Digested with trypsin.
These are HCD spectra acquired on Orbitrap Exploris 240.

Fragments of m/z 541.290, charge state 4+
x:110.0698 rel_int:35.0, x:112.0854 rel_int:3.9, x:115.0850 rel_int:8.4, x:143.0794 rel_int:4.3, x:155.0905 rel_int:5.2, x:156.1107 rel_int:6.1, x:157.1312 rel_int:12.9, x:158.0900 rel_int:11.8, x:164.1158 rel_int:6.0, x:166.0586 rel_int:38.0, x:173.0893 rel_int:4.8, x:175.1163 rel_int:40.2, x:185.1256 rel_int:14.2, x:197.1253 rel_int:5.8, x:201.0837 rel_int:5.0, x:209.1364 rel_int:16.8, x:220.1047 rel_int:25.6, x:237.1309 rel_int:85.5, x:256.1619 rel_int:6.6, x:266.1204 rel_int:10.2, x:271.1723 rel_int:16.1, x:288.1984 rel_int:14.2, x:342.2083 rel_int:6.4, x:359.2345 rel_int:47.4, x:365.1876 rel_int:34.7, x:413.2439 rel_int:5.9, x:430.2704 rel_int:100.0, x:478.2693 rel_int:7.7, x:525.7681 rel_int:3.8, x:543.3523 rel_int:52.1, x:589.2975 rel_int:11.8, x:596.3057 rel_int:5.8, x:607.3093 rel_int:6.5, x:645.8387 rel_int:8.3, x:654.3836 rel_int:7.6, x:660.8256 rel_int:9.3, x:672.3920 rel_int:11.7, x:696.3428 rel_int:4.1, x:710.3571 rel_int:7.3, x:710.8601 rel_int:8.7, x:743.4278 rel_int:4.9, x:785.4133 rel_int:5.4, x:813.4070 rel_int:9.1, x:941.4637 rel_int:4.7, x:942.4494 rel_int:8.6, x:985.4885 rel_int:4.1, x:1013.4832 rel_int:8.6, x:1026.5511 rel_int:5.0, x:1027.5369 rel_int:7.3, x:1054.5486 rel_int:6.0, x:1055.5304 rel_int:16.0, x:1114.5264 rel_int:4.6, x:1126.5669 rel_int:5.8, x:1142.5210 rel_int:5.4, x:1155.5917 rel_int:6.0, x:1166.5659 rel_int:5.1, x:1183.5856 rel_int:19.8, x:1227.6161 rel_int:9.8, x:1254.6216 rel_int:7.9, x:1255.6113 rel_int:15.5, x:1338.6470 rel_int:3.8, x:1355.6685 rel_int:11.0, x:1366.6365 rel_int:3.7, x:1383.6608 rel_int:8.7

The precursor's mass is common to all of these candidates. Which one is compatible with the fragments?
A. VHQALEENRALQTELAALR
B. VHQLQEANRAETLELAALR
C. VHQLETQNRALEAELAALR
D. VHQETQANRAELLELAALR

C, peptide VHQLETQNRALEAELAALR.

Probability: 0.99
Fragment ions: 110.0698 Imm-H | 112.0854 Imm-R-NH3 | 115.0850 int(AA-CO) | 143.0794 int(AA) | 157.1312 int(AL-CO) | 158.0900 y1-NH3 | 173.0893 int(EA-CO) | 175.1163 y1 | 185.1256 int(AL) | 201.0837 int(EA) | 209.1364 a2 | 237.1309 b2 | 256.1619 int(LAA) | 266.1204 int(HQ) | 271.1723 y2-NH3 | 288.1984 y2 | 342.2083 y3-NH3 | 359.2345 y3 | 365.1876 b3 | 413.2439 y4-NH3 | 430.2704 y4 | 478.2693 b4 | 543.3523 y5 | 589.2975 b10^2 | 607.3093 b5 | 645.8387 b11^2 | 654.3836 y6-H2O | 672.3920 y6 | 710.3571 b12^2 | 710.8601 b12^2+i | 743.4278 y7